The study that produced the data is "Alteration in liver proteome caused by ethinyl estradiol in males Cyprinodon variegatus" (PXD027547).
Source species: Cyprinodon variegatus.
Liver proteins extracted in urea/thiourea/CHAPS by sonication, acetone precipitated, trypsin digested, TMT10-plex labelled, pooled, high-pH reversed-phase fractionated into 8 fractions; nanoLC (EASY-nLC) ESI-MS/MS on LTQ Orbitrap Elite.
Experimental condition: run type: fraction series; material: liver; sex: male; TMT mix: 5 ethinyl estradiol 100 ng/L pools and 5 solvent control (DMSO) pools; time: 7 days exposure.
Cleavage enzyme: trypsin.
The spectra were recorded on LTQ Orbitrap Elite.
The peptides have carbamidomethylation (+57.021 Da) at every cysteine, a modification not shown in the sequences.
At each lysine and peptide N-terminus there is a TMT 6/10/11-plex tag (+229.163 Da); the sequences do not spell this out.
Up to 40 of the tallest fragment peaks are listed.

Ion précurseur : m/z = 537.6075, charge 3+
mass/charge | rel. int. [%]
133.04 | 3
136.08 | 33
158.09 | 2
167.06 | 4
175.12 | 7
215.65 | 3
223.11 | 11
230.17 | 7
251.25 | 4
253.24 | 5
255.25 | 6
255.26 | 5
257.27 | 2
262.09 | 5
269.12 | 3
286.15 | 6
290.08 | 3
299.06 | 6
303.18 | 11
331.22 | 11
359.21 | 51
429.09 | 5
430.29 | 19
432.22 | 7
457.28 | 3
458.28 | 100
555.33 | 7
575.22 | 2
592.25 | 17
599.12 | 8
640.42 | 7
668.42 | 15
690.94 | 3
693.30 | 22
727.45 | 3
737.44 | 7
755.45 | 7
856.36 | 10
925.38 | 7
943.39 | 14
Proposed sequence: EVPLSYTCEQR
Match confidence: 0.99
PTMs: only the fixed ones | Formula: C66[13C]4H112N17[15N]O23S | Calculated monoisotopic mass: 1609.7973 Da | Precursor error: +2.1 ppm | Intensity explained: 85% | Cleavages seen: 10 of 10 | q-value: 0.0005 | Neutral mass: 1609.801 Da | Order not fixed by the main ion series: none
Ion assignments:
175.12: y1 +R
303.18: y2 +Q
432.22: y3 +E
592.25: y4 +C
693.30: y5 +T
856.36: y6 +Y
943.39: y7 +S
359.21: b1 +E
458.28: b2 +V
555.33: b3 +P
668.42: b4 +L
755.45: b5 +S
158.09: y1-NH3
286.15: y2-NH3
575.22: y4-NH3
925.38: y7-H2O
737.44: b5-H2O
331.22: a1
430.29: a2
640.42: a4
727.45: a5
262.09: internal-TC
290.08: internal-CE
133.04: C(cam) immonium
136.08: Y immonium
230.17: cleaved tag